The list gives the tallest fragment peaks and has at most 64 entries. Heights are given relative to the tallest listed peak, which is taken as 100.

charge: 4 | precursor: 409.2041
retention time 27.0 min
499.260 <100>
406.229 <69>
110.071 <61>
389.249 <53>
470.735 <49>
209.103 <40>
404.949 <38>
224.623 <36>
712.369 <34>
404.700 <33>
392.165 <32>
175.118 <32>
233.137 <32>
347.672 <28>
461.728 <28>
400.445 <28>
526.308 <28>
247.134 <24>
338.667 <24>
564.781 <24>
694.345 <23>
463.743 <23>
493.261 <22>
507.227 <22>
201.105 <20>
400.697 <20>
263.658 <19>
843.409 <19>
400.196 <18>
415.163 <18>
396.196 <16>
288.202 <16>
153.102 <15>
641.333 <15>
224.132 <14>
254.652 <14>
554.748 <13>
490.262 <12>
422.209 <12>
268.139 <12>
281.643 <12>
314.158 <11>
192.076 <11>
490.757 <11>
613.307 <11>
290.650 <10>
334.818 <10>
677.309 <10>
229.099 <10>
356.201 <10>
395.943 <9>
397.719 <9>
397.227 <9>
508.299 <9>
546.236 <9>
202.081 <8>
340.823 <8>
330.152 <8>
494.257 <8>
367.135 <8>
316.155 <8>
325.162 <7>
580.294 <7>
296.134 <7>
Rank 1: QRAHSNPMADHTLR [0.99]
Mass error: -1.8 ppm | From protein: tRNA (guanine-N(7)-)-methyltransferase (METTL1, Q9UBP6) | Protein's organism: Homo sapiens | Stretches of unproven order: Q1-A3
Peak identities: 110.071 [immonium H] | 389.249 [y3] | 470.735 [y8^2] | 209.103 [int(AH)] | 404.949 [parent-NH3^4] | 712.369 [y6] | 404.700 [parent-H2O^4] | 175.118 [y1] | 347.672 [b6^2] | 461.728 [y8-H2O^2] | 526.308 [y4] | 247.134 [b4^2] | 338.667 [b6-H2O^2] | 493.261 [b4] | 201.105 [int(PM-CO)] | 263.658 [y4^2] | 843.409 [y7] | 415.163 [int(PMAD)] | 396.196 [b7^2] | 288.202 [y2] | 641.333 [y5] | 254.652 [y4-H2O^2] | 554.748 [b10^2] | 422.209 [y7^2] | 268.139 [b2-NH3] | 281.643 [b5-H2O^2] | 314.158 [y8^3] | 290.650 [b5^2] | 677.309 [b6-NH3] | 229.099 [int(PM)] | 356.201 [b3] | 508.299 [y4-H2O] | 546.236 [b10-NH3^2] | 202.081 [int(SN)] | 580.294 [b5] | 296.134 [int(AHS)]

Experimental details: The sample originates from Homo sapiens. Digested with trypsin. Fragmentation technique: HCD.